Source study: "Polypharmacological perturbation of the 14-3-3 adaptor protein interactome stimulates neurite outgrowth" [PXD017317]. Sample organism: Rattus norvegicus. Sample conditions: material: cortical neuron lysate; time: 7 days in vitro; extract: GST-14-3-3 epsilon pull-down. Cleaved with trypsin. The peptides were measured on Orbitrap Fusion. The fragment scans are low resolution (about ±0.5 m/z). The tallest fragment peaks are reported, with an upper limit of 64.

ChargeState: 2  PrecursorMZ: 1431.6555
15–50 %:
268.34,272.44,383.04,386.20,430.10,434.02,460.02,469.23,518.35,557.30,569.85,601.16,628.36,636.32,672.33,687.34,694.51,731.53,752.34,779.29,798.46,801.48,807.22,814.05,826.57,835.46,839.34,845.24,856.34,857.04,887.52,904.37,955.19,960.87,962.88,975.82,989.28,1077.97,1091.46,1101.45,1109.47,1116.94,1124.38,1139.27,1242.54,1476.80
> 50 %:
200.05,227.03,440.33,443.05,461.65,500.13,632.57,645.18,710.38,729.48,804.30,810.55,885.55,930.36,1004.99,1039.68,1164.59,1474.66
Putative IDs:
1) DTPEMAAQSPC[Carbamidomethyl]SIPSQGSNPSFLSTPR | probable
Theoretical neutral mass: 2861.2960 Da; Precursor mass error: +0.2 ppm; Intensity explained: 12%; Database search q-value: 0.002; Order not shown by the fragments: D1-E4, M5-A6, A7-I13, P14-N19, S21-L23, S24-R27
Annotation: 460.02 is y4; 807.22 is y7; 904.37 is y8; 1474.66 is y14; 1109.47 is y21(2+); 443.05 is b4; 645.18 is b6